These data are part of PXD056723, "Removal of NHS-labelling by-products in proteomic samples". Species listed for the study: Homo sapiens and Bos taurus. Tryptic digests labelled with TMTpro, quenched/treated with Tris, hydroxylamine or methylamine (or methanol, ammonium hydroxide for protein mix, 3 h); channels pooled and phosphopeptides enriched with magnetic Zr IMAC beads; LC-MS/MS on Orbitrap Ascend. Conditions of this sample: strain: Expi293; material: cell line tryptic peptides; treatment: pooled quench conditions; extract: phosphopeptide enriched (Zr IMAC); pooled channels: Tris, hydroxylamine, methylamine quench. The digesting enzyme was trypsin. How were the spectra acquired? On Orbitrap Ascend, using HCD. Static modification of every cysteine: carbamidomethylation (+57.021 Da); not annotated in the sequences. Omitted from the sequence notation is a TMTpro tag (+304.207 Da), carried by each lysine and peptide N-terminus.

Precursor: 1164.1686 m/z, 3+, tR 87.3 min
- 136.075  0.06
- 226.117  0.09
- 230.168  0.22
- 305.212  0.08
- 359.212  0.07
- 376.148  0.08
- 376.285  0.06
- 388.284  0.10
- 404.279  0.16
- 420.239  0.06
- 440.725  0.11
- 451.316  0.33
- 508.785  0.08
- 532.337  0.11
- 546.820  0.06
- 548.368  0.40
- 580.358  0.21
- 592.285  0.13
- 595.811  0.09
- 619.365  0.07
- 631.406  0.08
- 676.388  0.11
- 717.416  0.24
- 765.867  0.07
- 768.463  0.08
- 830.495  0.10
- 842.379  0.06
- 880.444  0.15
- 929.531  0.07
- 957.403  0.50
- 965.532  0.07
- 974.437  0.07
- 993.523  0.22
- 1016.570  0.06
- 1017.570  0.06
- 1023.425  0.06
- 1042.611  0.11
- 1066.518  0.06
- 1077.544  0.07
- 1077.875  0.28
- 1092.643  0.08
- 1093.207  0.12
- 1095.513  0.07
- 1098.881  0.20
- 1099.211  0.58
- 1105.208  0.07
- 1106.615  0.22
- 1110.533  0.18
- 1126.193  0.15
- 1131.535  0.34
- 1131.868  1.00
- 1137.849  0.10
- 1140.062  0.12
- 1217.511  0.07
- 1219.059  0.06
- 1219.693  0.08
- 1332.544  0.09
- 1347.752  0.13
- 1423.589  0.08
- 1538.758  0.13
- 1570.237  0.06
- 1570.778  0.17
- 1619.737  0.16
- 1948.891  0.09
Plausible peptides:
1. DGDSYDPYDFSDTEEEMPQVHT(ph)PK | near certain, 99%
Theoretical neutral mass: 3489.5093 Da
Bond coverage: 9 of 23
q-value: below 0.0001
Protein match: DNA replication licensing factor MCM3 (MCM3, P25205)
Taxon: Homo sapiens
Fragment matches: 136.075 (Y immonium) | 305.212 (cleaved tag) | 376.148 (internal YDP) | 420.239 (b1) | 451.316 (y1) | 546.820 (y7-98^2) | 548.368 (y2) | 592.285 (b3) | 595.811 (y7^2) | 631.406 (y3-98) | 768.463 (y4-98) | 842.379 (b5) | 957.403 (b6) | 1092.643 (y7-98) | 1217.511 (b8) | 1332.544 (b9)